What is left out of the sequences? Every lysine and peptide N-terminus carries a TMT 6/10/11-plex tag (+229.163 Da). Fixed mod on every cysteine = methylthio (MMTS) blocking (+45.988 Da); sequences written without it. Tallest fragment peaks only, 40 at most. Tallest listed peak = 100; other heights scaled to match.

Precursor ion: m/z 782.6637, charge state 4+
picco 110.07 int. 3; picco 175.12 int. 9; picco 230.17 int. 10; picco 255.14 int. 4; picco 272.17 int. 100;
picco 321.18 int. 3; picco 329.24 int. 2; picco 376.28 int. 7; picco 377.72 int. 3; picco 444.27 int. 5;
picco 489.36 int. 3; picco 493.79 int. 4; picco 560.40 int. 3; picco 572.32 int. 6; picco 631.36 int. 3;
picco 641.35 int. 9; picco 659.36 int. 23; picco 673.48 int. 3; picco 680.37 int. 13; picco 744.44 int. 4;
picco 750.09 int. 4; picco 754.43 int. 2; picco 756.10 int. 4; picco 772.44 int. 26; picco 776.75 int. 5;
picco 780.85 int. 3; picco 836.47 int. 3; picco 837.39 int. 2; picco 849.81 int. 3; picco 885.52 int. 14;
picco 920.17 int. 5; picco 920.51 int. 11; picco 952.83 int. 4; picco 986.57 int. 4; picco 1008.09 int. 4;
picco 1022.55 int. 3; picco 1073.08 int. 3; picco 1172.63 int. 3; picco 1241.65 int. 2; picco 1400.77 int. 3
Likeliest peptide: VDQSILTGESVSVIKHT[Phospho]DPVPDPR, 70%; alternatively VDQSILTGESVS[Phospho]VIKHTDPVPDPR, 25%
Observed mass: 3126.626 Da
Fragment ions (first sequence): 110.07 [Imm-H]; 175.12 [y1]; 230.17 [cleaved tag]; 255.14 [y2-NH3]; 272.17 [y2]; 329.24 [b1]; 444.27 [b2]; 572.32 [b3]; 631.36 [a4]; 641.35 [b4-H2O]; 659.36 [b4]; 680.37 [y6]; 744.44 [a5]; 754.43 [b5-H2O]; 772.44 [b5]; 836.47 [y13-H3PO4 2+]; 885.52 [b6]; 952.83 [b22 3+]; 986.57 [b7]; 1008.09 [b15 2+]; 1022.55 [y17-H3PO4 2+]; 1073.08 [y18-H3PO4 2+]; 1172.63 [b9]; 1241.65 [b10-H2O]

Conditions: The sample derives from Mus musculus. The sample: strain: C57BL/6J; material: quadriceps muscle; extract: TiO2 phosphopeptide enrichment (acetyl-lysine flow-through); sex: female; mixed groups: young, aged, aged + Corylin, pooled reference. The proteins had been digested by trypsin. The spectra were recorded on Orbitrap Fusion Lumos.